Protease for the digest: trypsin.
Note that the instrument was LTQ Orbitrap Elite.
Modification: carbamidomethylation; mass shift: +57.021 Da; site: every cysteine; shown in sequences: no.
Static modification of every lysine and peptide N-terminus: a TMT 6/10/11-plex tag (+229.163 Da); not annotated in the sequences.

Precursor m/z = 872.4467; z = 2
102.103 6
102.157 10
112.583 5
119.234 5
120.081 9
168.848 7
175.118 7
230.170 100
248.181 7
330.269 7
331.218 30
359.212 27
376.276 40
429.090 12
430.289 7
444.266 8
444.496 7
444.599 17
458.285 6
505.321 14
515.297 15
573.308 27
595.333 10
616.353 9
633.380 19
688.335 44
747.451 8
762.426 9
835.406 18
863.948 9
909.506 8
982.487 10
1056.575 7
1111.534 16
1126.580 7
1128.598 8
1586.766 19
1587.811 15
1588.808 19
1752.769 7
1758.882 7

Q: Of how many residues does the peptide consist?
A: 10 residues long.

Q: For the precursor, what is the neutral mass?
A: Take the m/z, subtract 1.00728, multiply what remains by 2, and you get 1742.879 Da.

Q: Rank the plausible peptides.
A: EVDDFFEQEK - 0.99

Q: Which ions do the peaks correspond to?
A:
120.08  F immonium
230.17  whole tag
331.22  a1
359.21  b1
376.28  y1
430.29  a2
458.29  b2
505.32  y2
573.31  b3
616.35  y3-17
633.38  y3
688.34  b4
762.43  y4
835.41  b5
863.95  precursor-17^2
909.51  y5
982.49  b6
1056.58  y6
1111.53  b7

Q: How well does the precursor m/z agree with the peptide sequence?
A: The mass error is +1.1 ppm, as the calculated m/z is 872.4457.

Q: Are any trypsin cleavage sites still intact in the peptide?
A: Missed cleavages: none.